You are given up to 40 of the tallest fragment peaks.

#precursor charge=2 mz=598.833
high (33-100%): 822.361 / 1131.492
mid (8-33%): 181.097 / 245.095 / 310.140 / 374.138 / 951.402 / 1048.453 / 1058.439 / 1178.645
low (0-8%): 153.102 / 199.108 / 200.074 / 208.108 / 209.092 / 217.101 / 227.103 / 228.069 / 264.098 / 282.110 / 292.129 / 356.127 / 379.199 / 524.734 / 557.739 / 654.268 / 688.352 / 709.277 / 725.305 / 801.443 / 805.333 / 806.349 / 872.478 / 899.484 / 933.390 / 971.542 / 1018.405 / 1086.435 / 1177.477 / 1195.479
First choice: QPVALHRNVY (90%)
Mods: none | Molecular formula: C54H85N17O14 | Theoretical neutral mass: 1195.6462 Da | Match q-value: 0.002 | Source protein: YEATS domain-containing protein 2 (YEATS2, Q9ULM3) | Species: Homo sapiens
Fragment matches:
899.484 → b8-NH3
971.542 → y8
688.352 → y5
208.108 → b2-H2O
801.443 → y6
209.092 → b2-NH3
872.478 → y7
379.199 → b4-NH3

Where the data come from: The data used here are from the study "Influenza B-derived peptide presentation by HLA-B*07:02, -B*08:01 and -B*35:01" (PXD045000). This one is from Homo sapiens. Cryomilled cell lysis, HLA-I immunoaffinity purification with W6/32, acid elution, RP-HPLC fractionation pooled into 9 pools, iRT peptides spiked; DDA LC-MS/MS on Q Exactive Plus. Sample conditions: strain: C1R.B*35:01; material: B-lymphoblastoid cells; genotype: transfected with HLA-B*35:01; treatment: uninfected; extract: HLA class I peptides immunopurified with W6/32 antibody; fraction: pool 2. Which protease was used? None; the peptides were measured undigested.